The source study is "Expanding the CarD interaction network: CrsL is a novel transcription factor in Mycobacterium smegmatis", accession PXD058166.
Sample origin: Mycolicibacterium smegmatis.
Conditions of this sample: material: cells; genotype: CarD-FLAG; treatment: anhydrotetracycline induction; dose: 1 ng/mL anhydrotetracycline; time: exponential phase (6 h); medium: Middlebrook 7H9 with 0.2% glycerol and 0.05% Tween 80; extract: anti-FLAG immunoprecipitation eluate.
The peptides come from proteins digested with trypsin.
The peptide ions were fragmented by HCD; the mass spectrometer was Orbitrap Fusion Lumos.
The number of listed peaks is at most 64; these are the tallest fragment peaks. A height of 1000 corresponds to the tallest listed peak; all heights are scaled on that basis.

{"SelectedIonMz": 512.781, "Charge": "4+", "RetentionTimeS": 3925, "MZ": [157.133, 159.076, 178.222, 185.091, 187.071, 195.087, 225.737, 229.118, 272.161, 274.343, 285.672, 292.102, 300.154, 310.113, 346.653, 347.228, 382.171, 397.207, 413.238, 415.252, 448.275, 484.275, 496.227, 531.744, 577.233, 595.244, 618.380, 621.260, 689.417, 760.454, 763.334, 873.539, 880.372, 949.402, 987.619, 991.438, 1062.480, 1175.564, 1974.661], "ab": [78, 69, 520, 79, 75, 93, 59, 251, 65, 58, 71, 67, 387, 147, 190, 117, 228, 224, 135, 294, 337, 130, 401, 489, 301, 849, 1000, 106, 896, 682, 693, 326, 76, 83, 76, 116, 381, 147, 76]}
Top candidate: GHDLGDPAIDALLAAGITTVK - confident, 99%
Mods: none
Calculated monoisotopic mass: 2047.0950 Da
Intensity explained: 86%
Backbone bonds with an ion: 13 of 20
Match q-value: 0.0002
Protein match: DNA-directed RNA polymerase subunit beta' (rpoC, A0QS66)
Order taken from the database: G1-H2, L4-D6, I9-D10, G16-I17, T19-K21
Fragment annotation: 159.076 [int DA-28]; 187.071 [int DA]; 195.087 [b2]; 229.118 [int DL]; 272.161 [int GIT]; 292.102 [b3-18]; 300.154 [int AID]; 310.113 [b3]; 346.653 [b7(2+)]; 347.228 [y3]; 382.171 [b8(2+)]; 397.207 [int DPAI]; 413.238 [int IDAL]; 415.252 [int ITTV]; 448.275 [y4]; 496.227 [b10(2+)]; 531.744 [b11(2+)]; 577.233 [b6-18]; 595.244 [b6]; 618.380 [y6]; 689.417 [y7]; 760.454 [y8]; 763.334 [b8]; 873.539 [y9]; 991.438 [b10]; 1062.480 [b11]; 1175.564 [b12]